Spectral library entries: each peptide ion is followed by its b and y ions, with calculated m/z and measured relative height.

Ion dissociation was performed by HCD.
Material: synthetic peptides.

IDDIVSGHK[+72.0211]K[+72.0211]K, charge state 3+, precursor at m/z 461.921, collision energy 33
pic 147.113 / 8 <y(1)>
pic 229.118 / 30 <b(2)>
pic 342.706 / 9 <y(4)++>
pic 344.145 / 36 <b(3)>
pic 347.229 / 14 <y(2)>
pic 371.216 / 8 <y(5)++>
pic 414.732 / 34 <y(6)++>
pic 464.267 / 28 <y(7)++>
pic 520.809 / 8 <y(8)++>
pic 547.345 / 29 <y(3)>
pic 556.298 / 1 <b(5)>
pic 578.322 / 7 <y(9)++>
pic 635.836 / 14 <y(10)++>
pic 684.404 / 14 <y(4)>
pic 700.351 / 3 <b(7)>
pic 741.425 / 29 <y(5)>
pic 828.457 / 100 <y(6)>
pic 927.526 / 54 <y(7)>
pic 1040.610 / 4 <y(8)>

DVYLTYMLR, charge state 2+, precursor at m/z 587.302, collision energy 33
pic 175.119 / 26 <y(1)>
pic 215.103 / 33 <b(2)>
pic 288.203 / 5 <y(2)>
pic 378.166 / 17 <b(3)>
pic 419.243 / 10 <y(3)>
pic 491.250 / 1 <b(4)>
pic 582.307 / 30 <y(4)>
pic 683.354 / 100 <y(5)>
pic 796.439 / 64 <y(6)>
pic 959.502 / 83 <y(7)>

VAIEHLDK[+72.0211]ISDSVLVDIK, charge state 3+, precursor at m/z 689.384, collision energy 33
pic 147.113 / 22 <y(1)>
pic 171.113 / 22 <b(2)>
pic 260.197 / 45 <y(2)>
pic 375.224 / 32 <y(3)>
pic 413.239 / 2 <b(4)>
pic 474.292 / 29 <y(4)>
pic 489.766 / 18 <b(8)++>
pic 546.308 / 3 <b(9)++>
pic 550.298 / 13 <b(5)>
pic 587.376 / 57 <y(5)>
pic 589.824 / 6 <b(10)++>
pic 647.338 / 3 <b(11)++>
pic 663.382 / 17 <b(6)>
pic 686.445 / 20 <y(6)>
pic 690.854 / 4 <b(12)++>
pic 773.477 / 39 <y(7)>
pic 778.409 / 38 <b(7)>
pic 827.457 / 8 <y(14)++>
pic 888.504 / 32 <y(8)>
pic 948.520 / 5 <y(16)++>
pic 960.520 / 5 <b(17)++>
pic 975.536 / 81 <y(9)>
pic 978.525 / 100 <b(8)>
pic 984.038 / 4 <y(17)++>
pic 1088.620 / 10 <y(10)>
pic 1091.609 / 24 <b(9)>
pic 1293.668 / 3 <b(11)>
pic 1380.701 / 4 <b(12)>
pic 1403.763 / 6 <y(12)>
pic 1516.847 / 4 <y(13)>

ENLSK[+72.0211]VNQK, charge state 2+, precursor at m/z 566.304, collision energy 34
pic 147.113 / 18 <y(1)>
pic 244.093 / 48 <b(2)>
pic 275.171 / 13 <y(2)>
pic 344.703 / 2 <y(5)++>
pic 357.177 / 6 <b(3)>
pic 388.219 / 5 <y(6)++>
pic 389.214 / 57 <y(3)>
pic 444.761 / 3 <y(7)++>
pic 488.283 / 51 <y(4)>
pic 688.399 / 42 <y(5)>
pic 775.431 / 100 <y(6)>
pic 857.436 / 2 <b(7)>
pic 888.515 / 33 <y(7)>
pic 1002.558 / 2 <y(8)>

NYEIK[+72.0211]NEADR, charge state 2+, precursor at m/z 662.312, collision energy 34
pic 175.119 / 47 <y(1)>
pic 278.114 / 45 <b(2)>
pic 290.146 / 7 <y(2)>
pic 361.183 / 22 <y(3)>
pic 402.696 / 5 <y(6)++>
pic 407.156 / 44 <b(3)>
pic 459.238 / 2 <y(7)++>
pic 490.226 / 22 <y(4)>
pic 604.269 / 54 <y(5)>
pic 804.385 / 100 <y(6)>
pic 917.469 / 76 <y(7)>
pic 963.442 / 2 <b(7)>
pic 1034.479 / 1 <b(8)>
pic 1046.511 / 96 <y(8)>
pic 1149.506 / 2 <b(9)>
pic 1209.575 / 3 <y(9)>

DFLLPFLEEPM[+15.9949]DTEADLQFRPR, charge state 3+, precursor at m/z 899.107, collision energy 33
pic 175.119 / 5 <y(1)>
pic 263.103 / 100 <b(2)>
pic 272.172 / 5 <y(2)>
pic 376.187 / 54 <b(3)>
pic 408.746 / 2 <y(6)++>
pic 428.273 / 1 <y(3)>
pic 466.259 / 2 <y(7)++>
pic 489.271 / 3 <b(4)>
pic 501.778 / 1 <y(8)++>
pic 575.341 / 1 <y(4)>
pic 616.823 / 13 <y(10)++>
pic 674.336 / 2 <y(11)++>
pic 703.400 / 1 <y(5)>
pic 733.392 / 1 <b(6)>
pic 796.380 / 19 <y(13)++>
pic 816.484 / 20 <y(6)>
pic 860.902 / 7 <y(14)++>
pic 925.423 / 8 <y(15)++>
pic 981.965 / 9 <y(16)++>
pic 1002.548 / 3 <y(8)>
pic 1055.499 / 8 <y(17)++>
pic 1104.026 / 56 <y(18)++>
pic 1131.591 / 1 <y(9)>
pic 1160.568 / 3 <y(19)++>
pic 1232.638 / 13 <y(10)>

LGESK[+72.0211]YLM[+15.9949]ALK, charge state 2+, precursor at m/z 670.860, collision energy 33
pic 147.113 / 49 <y(1)>
pic 171.113 / 55 <b(2)>
pic 260.197 / 21 <y(2)>
pic 300.155 / 23 <b(3)>
pic 331.234 / 29 <y(3)>
pic 387.187 / 4 <b(4)>
pic 432.229 / 1 <b(7)++>
pic 477.770 / 8 <y(7)++>
pic 478.269 / 42 <y(4)>
pic 505.747 / 2 <b(8)++>
pic 521.286 / 12 <y(8)++>
pic 587.304 / 5 <b(5)>
pic 591.353 / 49 <y(5)>
pic 614.318 / 1 <y(10)++>
pic 750.367 / 7 <b(6)>
pic 754.417 / 100 <y(6)>
pic 863.451 / 4 <b(7)>
pic 954.533 / 31 <y(7)>
pic 1010.486 / 2 <b(8)>
pic 1041.565 / 55 <y(8)>
pic 1081.523 / 5 <b(9)>
pic 1170.608 / 13 <y(9)>
pic 1194.608 / 2 <b(10)>
pic 1227.629 / 47 <y(10)>

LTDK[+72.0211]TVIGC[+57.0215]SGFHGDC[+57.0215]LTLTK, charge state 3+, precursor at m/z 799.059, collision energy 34
pic 147.113 / 57 <y(1)>
pic 215.139 / 55 <b(2)>
pic 248.160 / 100 <y(2)>
pic 330.166 / 19 <b(3)>
pic 361.245 / 38 <y(3)>
pic 462.292 / 39 <y(4)>
pic 530.282 / 17 <b(4)>
pic 575.376 / 8 <y(5)>
pic 631.330 / 9 <b(5)>
pic 730.398 / 8 <b(6)>
pic 907.455 / 13 <y(8)>
pic 1091.019 / 19 <y(19)++>
pic 1248.604 / 6 <y(11)>